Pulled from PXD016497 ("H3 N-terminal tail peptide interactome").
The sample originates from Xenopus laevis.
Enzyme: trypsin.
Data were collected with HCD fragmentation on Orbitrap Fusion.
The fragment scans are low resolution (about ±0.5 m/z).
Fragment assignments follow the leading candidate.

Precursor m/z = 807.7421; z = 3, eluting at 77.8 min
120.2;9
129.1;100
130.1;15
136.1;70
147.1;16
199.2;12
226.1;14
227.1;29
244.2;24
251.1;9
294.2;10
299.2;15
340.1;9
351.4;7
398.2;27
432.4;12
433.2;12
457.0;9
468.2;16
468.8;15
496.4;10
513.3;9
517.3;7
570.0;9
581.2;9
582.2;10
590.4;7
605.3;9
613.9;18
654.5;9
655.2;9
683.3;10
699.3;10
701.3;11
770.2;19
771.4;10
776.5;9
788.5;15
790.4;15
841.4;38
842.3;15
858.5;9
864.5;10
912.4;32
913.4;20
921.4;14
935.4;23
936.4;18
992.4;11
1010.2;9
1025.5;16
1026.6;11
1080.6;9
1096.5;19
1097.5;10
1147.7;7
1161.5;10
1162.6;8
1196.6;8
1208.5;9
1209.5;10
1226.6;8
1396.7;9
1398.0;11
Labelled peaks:
* 513.3 = y4
* 683.3 = y6
* 841.4 = y8
* 912.4 = y9
* 457.0 = y9 2+
* 1025.5 = y10
* 1096.5 = y11
* 921.4 = b8
* 992.4 = b9
* 1226.6 = b11
* 613.9 = b11 2+
* 1396.7 = b13
* 699.3 = b13 2+
* 226.1 = b2-NH3
* 1208.5 = b11-H2O
* 1209.5 = b11-NH3
* 654.5 = b12-H2O 2+
* 120.2 = immonium F
* 842.3 = y8 isotope
* 913.4 = y9 isotope
* 1026.6 = y10 isotope
* 1097.5 = y11 isotope
Candidate: KNFDSISEAFSVALAASAVSHNR
Confidence in the match: 0.99
Alternative assignments: none close
PTMs: none; Monoisotopic mass: 2420.2084 Da; Precursor mass error: -1.6 ppm; Share of listed intensity explained: 32%; Bond coverage: 9 of 22; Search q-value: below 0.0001; Protein match: Dolichyl-diphosphooligosaccharide--protein glycosyltransferase subunit 2 (rpn2.L, A0A8J0U5P7); Residues: 250-272; Observed mass: 2420.204 Da